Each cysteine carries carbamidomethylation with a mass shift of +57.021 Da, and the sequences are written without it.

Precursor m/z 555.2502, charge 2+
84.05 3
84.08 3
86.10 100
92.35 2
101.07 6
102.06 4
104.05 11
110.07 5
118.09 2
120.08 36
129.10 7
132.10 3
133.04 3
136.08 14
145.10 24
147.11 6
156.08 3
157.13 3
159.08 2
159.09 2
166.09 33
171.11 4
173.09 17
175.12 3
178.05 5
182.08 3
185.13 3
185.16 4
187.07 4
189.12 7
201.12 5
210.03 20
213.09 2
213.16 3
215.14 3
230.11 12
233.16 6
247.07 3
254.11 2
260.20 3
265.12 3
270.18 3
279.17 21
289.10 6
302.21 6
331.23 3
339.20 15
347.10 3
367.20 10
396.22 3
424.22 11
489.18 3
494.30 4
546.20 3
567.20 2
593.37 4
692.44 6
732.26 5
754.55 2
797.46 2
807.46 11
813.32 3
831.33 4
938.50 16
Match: GECQAEGVLF 99%
Formula: C47H72N12O17S
Theoretical neutral mass: 1108.4859 Da
Precursor error: -0.1 ppm
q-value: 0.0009
Protein's organism: Homo sapiens
Precursor neutral mass: 1108.486 Da
Termini: one end was not made by the enzyme
Order not fixed by the main ion series: G1-E2, Q4-A5, E6-G7
Annotation:
84.05 3 Imm-E-H2O
84.08 3 n/a
86.10 100 Imm-L/I
92.35 2 n/a
101.07 6 Imm-Q
102.06 4 Imm-E
104.05 11 n/a
110.07 5 n/a
118.09 2 n/a
120.08 36 Imm-F
129.10 7 n/a
132.10 3 n/a
133.04 3 Imm-C(cam)
136.08 14 n/a
145.10 24 n/a
147.11 6 n/a
156.08 3 n/a
157.13 3 n/a
159.08 2 a2
159.09 2 n/a
166.09 33 y1
171.11 4 n/a
173.09 17 n/a
175.12 3 n/a
178.05 5 n/a
182.08 3 n/a
185.13 3 n/a
185.16 4 internal VL-CO
187.07 4 b2
189.12 7 n/a
201.12 5 n/a
210.03 20 n/a
213.09 2 n/a
213.16 3 internal VL
215.14 3 n/a
230.11 12 n/a
233.16 6 n/a
247.07 3 n/a
254.11 2 n/a
260.20 3 n/a
265.12 3 n/a
270.18 3 internal GVL
279.17 21 y2
289.10 6 internal CQ
302.21 6 n/a
331.23 3 n/a
339.20 15 n/a
347.10 3 b3
367.20 10 n/a
396.22 3 n/a
424.22 11 n/a
489.18 3 internal ECQA
494.30 4 n/a
546.20 3 b5
567.20 2 n/a
593.37 4 n/a
692.44 6 n/a
732.26 5 b7
754.55 2 n/a
797.46 2 n/a
807.46 11 n/a
813.32 3 b8-H2O
831.33 4 b8
938.50 16 n/a

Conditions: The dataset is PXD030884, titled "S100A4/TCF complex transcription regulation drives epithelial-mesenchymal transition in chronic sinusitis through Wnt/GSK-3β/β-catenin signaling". Material from Homo sapiens was analysed. Sample details: material: nasal mucosa tissue; clinical group: chronic rhinosinusitis. Enzyme used for proteolysis: trypsin. Instrument and fragmentation method: Q Exactive HF, HCD.